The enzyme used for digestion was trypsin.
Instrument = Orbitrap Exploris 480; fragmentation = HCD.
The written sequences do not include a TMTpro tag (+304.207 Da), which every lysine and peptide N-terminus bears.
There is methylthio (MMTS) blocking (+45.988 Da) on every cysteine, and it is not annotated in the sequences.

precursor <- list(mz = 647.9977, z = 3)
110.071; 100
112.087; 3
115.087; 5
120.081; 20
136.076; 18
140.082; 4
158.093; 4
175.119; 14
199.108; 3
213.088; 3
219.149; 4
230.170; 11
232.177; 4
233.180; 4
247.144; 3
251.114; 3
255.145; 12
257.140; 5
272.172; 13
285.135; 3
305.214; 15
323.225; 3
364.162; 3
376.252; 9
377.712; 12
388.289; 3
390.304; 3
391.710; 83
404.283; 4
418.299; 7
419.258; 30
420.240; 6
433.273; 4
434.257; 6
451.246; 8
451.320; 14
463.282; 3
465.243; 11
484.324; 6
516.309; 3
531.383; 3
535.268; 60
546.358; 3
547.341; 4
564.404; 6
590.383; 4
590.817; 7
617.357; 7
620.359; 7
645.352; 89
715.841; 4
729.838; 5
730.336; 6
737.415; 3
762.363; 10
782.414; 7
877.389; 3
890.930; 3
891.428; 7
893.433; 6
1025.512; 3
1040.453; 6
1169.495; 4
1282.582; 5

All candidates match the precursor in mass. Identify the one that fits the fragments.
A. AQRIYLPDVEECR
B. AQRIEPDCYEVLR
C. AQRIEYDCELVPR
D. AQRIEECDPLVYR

Answer C: AQRIEYDCELVPR.

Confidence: 0.99
Peak annotations: 112.087 [immonium R-NH3] | 136.076 [immonium Y] | 158.093 [y1-NH3] | 175.119 [y1] | 255.145 [y2-NH3] | 272.172 [y2] | 305.214 [whole tag] | 376.252 [b1] | 484.324 [y4] | 590.817 [b7++] | 729.838 [b9++] | 730.336 [b9++ 13C] | 762.363 [y6] | 877.389 [y7] | 1040.453 [y8] | 1169.495 [y9] | 1282.582 [y10]